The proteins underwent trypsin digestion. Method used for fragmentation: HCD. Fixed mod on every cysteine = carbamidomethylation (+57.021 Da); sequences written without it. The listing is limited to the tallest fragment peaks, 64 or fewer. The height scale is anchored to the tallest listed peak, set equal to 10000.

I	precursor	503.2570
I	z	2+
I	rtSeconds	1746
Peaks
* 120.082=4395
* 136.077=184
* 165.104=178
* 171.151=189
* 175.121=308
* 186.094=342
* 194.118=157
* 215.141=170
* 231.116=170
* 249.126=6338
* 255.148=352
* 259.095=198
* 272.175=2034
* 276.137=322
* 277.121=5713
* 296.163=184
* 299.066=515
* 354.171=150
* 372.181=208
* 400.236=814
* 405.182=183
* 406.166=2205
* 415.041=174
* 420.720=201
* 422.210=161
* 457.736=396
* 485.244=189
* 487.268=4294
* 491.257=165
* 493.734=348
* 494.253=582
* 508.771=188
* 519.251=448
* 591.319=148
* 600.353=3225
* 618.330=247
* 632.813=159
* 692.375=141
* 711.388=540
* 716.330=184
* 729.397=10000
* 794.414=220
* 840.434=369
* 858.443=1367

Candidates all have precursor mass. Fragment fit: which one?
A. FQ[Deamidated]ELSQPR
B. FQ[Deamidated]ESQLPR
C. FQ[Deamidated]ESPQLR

FQ[Deamidated]ELSQPR, listed as A. Matching b and y ions: 10 for A, 7 for B and 6 for C.

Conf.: 0.99
Ions assigned:
- y_1, 175.121
- y_2, 272.175
- y_3, 400.236
- y_4, 487.268
- y_5, 600.353
- y_6, 729.397
- y_7, 858.443
- b_2, 277.121
- b_3, 406.166
- b_4, 519.251
- y_2-NH3, 255.148
- y_6-H2O, 711.388
- y_7-H2O, 840.434
- y_7-H2O++, 420.720
- b_6-H2O, 716.330
- a_2, 249.126
- a_4, 491.257
- parent-H2O++, 494.253
- internal Q[Deamidated]E, 259.095
- internal Q[Deamidated]EL-H2O, 354.171
- internal Q[Deamidated]EL, 372.181
- imm. F, 120.082